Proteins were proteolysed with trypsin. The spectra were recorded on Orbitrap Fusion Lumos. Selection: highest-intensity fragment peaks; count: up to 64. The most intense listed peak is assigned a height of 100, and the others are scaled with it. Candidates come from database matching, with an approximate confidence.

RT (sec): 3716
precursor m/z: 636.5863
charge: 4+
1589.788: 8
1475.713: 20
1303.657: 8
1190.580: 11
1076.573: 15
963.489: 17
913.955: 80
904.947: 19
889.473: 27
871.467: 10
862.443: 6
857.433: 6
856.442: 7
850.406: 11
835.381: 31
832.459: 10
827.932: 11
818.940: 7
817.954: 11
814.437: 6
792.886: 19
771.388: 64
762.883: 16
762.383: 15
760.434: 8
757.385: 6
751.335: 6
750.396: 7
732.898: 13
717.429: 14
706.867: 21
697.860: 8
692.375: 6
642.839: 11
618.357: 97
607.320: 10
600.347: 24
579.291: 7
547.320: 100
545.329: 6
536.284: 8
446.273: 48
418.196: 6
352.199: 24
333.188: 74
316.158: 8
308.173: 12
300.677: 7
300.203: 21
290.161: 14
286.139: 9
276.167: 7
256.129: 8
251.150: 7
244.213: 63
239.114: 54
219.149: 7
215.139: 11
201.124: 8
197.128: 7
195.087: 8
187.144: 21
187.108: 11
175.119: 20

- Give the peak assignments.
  {"y1 +R": 175.119, "y2 +T": 276.167, "y3 +G": 333.188, "y4 +I": 446.273, "y5 +T": 547.320, "y6 +A": 618.357, "y7 +V": 717.429, "y8 +D": 832.459, "y9 +G": 889.473, "b2 +HT": 239.114, "b3 +L": 352.199, "b5 +PS": 536.284, "b8 +GQE": 850.406, "b9 +I": 963.489, "b10 +I": 1076.573, "b11 2+ +H": 607.320, "b12 2+ +A": 642.839, "b13 2+ +Q": 706.867, "b14 2+ +E": 771.388, "b15 2+ +I": 827.932, "b16 2+ +G": 856.442, "b17 2+ +D": 913.955, "y6-H2O": 600.347, "y6-H2O 2+": 300.677, "y8-H2O": 814.437, "y9-H2O": 871.467, "b13-H2O 2+": 697.860, "b14-H2O 2+": 762.383, "b14-NH3 2+": 762.883, "b17-H2O 2+": 904.947, "TL-CO internal": 187.144, "TL-H2O internal": 197.128, "TL internal": 215.139, "IH internal": 251.150, "IGD internal": 286.139}

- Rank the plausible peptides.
  1. HTLPSGQEIIHAQEIGDVATIGTR - 0.99

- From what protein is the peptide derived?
  Proliferating-cell nucleolar antigen p120, putative (EHI_198880, C4LWT4), residues 123 to 146.

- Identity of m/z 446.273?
  It is y4 at m/z 446.273: the last 4 residues (IGTR), charge 1+.

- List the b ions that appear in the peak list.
  b2, b3, b5, b8, b9, b10, b11, b12, b13, b14, b15, b16 and b17.

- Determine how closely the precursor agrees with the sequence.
  The deviation from the calculated m/z of 636.5858 is +0.8 ppm.